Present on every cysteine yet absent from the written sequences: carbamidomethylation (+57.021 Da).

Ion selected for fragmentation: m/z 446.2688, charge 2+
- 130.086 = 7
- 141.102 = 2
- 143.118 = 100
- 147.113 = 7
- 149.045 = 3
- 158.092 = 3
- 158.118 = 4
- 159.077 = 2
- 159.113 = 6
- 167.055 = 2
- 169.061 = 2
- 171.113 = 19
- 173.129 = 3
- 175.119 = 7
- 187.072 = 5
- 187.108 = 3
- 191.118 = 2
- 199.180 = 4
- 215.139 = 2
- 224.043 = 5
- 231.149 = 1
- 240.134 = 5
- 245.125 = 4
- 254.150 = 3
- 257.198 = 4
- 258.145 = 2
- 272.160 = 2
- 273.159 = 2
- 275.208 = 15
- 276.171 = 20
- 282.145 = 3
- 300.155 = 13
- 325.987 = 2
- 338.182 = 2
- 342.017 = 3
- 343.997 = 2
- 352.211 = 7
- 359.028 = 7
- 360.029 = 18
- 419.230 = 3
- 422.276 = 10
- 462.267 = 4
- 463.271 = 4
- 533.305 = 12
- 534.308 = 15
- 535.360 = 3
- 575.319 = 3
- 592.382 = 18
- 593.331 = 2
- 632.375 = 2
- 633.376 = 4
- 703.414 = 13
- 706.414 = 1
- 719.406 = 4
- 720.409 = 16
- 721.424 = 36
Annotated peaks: 147.113 [y1 +K], 275.208 [y2 +K], 422.276 [y3 +F], 535.360 [y4 +L], 592.382 [y5 +G], 721.424 [y6 +E], 171.113 [b2 +GI], 300.155 [b3 +E], 130.086 [y1-17], 257.198 [y2-18], 703.414 [y6-18], 352.211 [y6-18^2], 282.145 [b3-18], 143.118 [a2], 272.160 [a3], 159.077 [internal-EG-28], 169.061 [internal-EG-18], 187.072 [internal-EG], 276.171 [internal-FK]
Peptide call: GIEGLFKK
Estimated probability: 0.99
Modifications: none
Elemental formula: C42H70N10O11
Theoretical neutral mass: 890.5226 Da
Error: +0.6 ppm
Share of listed intensity explained: 63%
Cleavages seen: 6 of 7
Protein's organism: Cajanus cajan
Neutral mass: 890.523 Da
Residues whose order the peaks leave open: G1-I2
Probably mixed in: GLSVASLSR, 2+, precursor 445.26. Ions: 175.119 [y1], 258.145 [b3], 462.267 [y4], 533.305 [y5], 632.375 [y6], 719.406 [y7]

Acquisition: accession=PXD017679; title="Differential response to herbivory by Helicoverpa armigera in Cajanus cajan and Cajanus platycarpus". Sample: Cajanus cajan. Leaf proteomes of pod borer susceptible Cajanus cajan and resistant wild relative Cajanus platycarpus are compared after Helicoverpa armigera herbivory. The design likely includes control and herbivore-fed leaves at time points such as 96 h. Recorded for this sample: material: leaf. Digestion of the proteins employed trypsin. Spectra were acquired on Q Exactive HF.